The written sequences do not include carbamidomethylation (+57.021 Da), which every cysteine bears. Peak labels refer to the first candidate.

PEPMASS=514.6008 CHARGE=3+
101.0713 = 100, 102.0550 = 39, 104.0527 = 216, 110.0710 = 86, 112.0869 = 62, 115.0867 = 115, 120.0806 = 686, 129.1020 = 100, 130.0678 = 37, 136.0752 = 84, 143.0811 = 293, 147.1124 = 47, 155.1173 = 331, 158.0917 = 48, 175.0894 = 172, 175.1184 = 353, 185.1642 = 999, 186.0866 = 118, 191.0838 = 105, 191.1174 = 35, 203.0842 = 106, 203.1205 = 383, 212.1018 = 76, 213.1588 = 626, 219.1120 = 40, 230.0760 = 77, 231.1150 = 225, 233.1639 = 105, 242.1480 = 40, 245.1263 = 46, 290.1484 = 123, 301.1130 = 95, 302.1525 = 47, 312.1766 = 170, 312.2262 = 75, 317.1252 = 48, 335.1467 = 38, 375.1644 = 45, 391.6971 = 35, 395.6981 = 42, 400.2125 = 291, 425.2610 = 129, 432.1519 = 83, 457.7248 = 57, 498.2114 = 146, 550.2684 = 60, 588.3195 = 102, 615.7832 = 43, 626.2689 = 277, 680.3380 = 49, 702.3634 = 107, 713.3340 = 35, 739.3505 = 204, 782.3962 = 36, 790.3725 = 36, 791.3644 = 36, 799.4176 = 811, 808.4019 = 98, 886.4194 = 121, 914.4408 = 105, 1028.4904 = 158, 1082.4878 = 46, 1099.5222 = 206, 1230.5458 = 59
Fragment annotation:
- 175.1184: y1+
- 312.1766: y2+
- 425.2610: y3+
- 588.3195: y4+
- 702.3634: y5+
- 799.4176: y6+
- 400.2125: y6++
- 914.4408: y7+
- 457.7248: y7++
- 1028.4904: y8+
- 1099.5222: y9+
- 550.2684: y9++
- 615.7832: y10++
- 213.1588: b2+
- 312.2262: b3+
- 158.0917: y1-NH3+
- 782.3962: y6-NH3+
- 391.6971: y6-NH3++
- 1082.4878: y9-NH3+
- 185.1642: a2+
- 175.0894: internal MA-CO
- 186.0866: internal AN
- 203.0842: internal MA
- 203.1205: internal VM-CO
- 212.1018: internal PN
- 230.0760: internal ND
- 231.1150: internal VM
- 301.1130: internal AND
- 302.1525: internal VMA
- 317.1252: internal MAN
- 375.1644: internal PNY
- 432.1519: internal MAND
- 104.0527: imm(M)
- 110.0710: imm(H)
- 112.0869: imm(R-NH3)
- 136.0752: imm(Y)
Likeliest peptide: VLVMANDPNYLHR
Posterior probability: 0.99
Not ruled out: -
Molecular formula: C68H108N20O19S
Calculated monoisotopic mass: 1540.7820 Da
Precursor mass error: -0.9 ppm
Protein match: Serine/threonine-protein phosphatase 2A 65 kDa regulatory subunit A beta isoform (PPP2R1B, P30154)
Taxon: Homo sapiens
Neutral mass: 1540.781 Da
Order taken from the database: V1-L2

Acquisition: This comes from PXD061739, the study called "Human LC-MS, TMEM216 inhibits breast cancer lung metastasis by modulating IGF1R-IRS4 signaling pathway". The sample was sourced from Homo sapiens. Sample details: strain: 293FT; material: cells; genotype: Flag-TMEM216 expression; treatment: Flag pull-down, bait TMEM216; extract: anti-Flag affinity eluate, SDS-PAGE gel band. Protein digestion was performed with trypsin. MS instrument: Q Exactive | fragmentation: HCD.